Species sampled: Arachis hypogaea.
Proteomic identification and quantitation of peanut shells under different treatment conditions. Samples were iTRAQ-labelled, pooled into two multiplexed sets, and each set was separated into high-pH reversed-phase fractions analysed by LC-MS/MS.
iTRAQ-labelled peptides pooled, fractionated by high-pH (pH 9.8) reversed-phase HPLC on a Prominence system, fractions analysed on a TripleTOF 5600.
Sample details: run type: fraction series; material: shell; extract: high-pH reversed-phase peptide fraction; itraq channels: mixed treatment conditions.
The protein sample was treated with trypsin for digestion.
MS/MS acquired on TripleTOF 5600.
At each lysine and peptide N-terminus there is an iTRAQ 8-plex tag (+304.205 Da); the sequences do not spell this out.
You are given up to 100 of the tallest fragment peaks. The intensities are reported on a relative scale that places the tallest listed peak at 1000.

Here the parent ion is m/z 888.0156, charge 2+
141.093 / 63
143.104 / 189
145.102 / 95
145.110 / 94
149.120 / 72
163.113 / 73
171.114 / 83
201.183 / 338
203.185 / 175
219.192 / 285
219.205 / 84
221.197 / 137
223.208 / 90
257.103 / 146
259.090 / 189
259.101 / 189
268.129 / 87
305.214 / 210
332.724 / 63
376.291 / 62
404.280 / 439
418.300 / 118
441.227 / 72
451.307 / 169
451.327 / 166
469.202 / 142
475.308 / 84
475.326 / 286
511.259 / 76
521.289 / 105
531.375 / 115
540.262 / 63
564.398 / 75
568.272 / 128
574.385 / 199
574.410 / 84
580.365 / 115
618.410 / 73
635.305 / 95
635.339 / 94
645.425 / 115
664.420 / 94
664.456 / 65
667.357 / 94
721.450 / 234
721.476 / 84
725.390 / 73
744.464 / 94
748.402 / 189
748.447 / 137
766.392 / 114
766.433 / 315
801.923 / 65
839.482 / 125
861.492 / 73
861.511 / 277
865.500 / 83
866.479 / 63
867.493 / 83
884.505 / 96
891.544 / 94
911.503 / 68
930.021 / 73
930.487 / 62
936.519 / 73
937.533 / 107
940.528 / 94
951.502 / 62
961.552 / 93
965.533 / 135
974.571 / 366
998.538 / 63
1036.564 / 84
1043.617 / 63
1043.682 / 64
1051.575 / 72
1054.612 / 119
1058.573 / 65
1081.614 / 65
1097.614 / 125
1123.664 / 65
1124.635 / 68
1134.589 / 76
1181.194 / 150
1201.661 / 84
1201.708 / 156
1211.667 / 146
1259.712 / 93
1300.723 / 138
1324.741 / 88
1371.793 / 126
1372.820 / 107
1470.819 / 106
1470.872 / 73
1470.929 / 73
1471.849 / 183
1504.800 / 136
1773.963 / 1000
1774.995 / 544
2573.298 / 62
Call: VAVFYGGVNIK
ID confidence: near certain, 99%
PTMs: only the fixed ones
Elemental formula: C70[13C]14H135N19[15N]2O20
Precursor error: -24.6 ppm
Explained intensity: 19%
Bonds covered: 9 of 10
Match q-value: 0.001
Measured neutral mass: 1774.017 Da
Order not shown by the fragments: none
Interpreted peaks: 376.29 [a(1)+] | 404.28 [b(1)+] | 451.33 [y(1)+] | 475.33 [b(2)+] | 564.40 [y(2)+] | 574.39 [b(3)+] | 721.45 [b(4)+] | 884.51 [b(5)+] | 891.54 [y(6)+] | 998.54 [b(7)+] | 1054.61 [y(7)+] | 1097.61 [b(8)+] | 1201.71 [y(8)+] | 1211.67 [b(9)+] | 1324.74 [b(10)+] | 1371.79 [y(10)+]